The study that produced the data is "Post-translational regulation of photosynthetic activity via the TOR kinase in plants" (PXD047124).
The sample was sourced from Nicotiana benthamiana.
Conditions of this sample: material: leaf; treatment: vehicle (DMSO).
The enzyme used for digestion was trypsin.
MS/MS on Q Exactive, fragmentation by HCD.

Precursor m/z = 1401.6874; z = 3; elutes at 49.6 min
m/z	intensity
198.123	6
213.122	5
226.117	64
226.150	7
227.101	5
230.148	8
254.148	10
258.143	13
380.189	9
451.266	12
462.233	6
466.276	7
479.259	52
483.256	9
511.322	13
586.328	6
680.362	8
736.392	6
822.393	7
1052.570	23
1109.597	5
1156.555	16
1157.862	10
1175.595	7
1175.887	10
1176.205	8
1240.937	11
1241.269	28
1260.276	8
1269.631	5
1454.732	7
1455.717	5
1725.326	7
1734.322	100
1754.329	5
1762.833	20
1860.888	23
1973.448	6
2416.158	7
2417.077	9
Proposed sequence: (+57.02)-VTPQPGVPPEEAGAAVAAESSTGTWTTVWTDGLTSLDRYK, probability 0.35
Labelled peaks: {"a2": 230.15, "internal-PGV": 254.15, "b2": 258.14, "internal-PQPG": 380.19, "y3": 466.28, "internal-PQPGV": 479.26, "b4": 483.26, "b7": 736.39, "y9": 1052.57, "y12": 1454.73, "y33-H2O++": 1725.33, "y33++": 1734.32, "y36++": 1860.89, "y38++": 1973.45}